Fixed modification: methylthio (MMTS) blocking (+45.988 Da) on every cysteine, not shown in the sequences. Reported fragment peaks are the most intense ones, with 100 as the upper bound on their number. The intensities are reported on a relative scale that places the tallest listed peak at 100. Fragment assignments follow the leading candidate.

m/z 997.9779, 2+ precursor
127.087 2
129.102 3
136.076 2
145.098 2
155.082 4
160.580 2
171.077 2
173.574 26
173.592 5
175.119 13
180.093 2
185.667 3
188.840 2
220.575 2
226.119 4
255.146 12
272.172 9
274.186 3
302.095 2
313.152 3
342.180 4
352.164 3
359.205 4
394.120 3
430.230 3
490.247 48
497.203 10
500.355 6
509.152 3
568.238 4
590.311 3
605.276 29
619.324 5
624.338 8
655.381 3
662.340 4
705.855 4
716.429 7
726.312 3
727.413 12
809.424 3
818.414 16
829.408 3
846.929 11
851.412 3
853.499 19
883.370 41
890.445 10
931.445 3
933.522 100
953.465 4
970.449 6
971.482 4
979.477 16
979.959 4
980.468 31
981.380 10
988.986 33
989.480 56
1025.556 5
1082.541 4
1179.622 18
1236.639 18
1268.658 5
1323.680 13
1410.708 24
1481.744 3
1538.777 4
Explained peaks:
* 175.119 = y1+ +R
* 274.186 = y2+ +V
* 500.355 = y4+ +LI
* 716.429 = y6+ +SE
* 853.499 = y7+ +H
* 1025.556 = y9+ +GD
* 1082.541 = y10+ +G
* 1179.622 = y11+ +P
* 590.311 = y11++
* 1236.639 = y12+ +G
* 1323.680 = y13+ +S
* 662.340 = y13++
* 1410.708 = y14+ +S
* 705.855 = y14++
* 1481.744 = y15+ +A
* 1538.777 = y16+ +G
* 818.414 = y17++ +P
* 846.929 = y18++ +G
* 890.445 = y19++ +S
* 497.203 = b6-NH3+
* 568.238 = b7-NH3+
* 988.986 = p-H2O++
* 989.480 = p-NH3++
* 226.119 = int. PGA
* 313.152 = int. PGAS
Rank 1: QSSGPGASSGPGGDHSELIVR - 99%
Modified residues: none
Molecular formula: C81H131N27O32
Calculated mass: 1993.9453 Da
Explained intensity: 40%
Backbone bonds with an ion: 16 of 20
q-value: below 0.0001
Organism: Mus musculus
Precursor neutral mass: 1993.941 Da
Residues the ladder does not order: Q1-S2, G13-D14, S16-E17

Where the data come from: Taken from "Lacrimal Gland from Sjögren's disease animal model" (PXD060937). The material is from Mus musculus. The sample: material: lacrimal gland; strain: NOR/LtJ (NOD-derived); health: Sjögren's disease model (dry eye); time: 38 weeks of age; extract: urea lysate, S-Trap tryptic digest. The protease used was trypsin. Recorded with HCD fragmentation (instrument: Orbitrap Fusion ETD).